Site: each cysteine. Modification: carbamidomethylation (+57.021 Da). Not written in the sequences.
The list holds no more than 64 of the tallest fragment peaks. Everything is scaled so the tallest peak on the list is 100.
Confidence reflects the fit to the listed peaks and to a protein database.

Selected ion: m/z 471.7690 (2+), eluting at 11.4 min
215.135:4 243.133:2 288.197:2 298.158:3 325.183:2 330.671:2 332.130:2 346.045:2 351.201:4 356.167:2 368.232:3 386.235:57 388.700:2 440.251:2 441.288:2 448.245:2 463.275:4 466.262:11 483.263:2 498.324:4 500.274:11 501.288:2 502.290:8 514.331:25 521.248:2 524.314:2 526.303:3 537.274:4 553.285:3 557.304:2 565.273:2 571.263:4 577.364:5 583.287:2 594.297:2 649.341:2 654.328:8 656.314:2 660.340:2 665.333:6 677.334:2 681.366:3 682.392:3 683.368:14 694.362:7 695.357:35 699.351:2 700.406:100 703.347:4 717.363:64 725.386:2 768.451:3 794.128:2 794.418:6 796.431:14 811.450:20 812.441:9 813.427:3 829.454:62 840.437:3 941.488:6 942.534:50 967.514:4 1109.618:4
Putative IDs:
1) LEWKPAAK, confident
Mods: none
Precursor mass error: -10.6 ppm
Backbone bonds with an ion: 6 of 7
Observed mass: 941.523 Da
Residues the ladder does not order: P5-A6
Explained peaks:
  700.406 y6
  829.454 y7
  386.235 y4
  942.534 parent
  514.331 y5
  811.450 y7-H2O
  796.431 b7
  812.441 y7-NH3
  215.135 a2
  725.386 b6
  243.133 b2
  557.304 b4

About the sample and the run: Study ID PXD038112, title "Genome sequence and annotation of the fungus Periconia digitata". Biological source: Periconia digitata. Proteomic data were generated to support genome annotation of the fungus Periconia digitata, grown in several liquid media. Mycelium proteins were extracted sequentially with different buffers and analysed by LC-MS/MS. Experimental condition: strain: Y3 (CNCM I-4278); material: mycelium. Proteolytic enzyme: trypsin. The measurements were made on timsTOF Pro.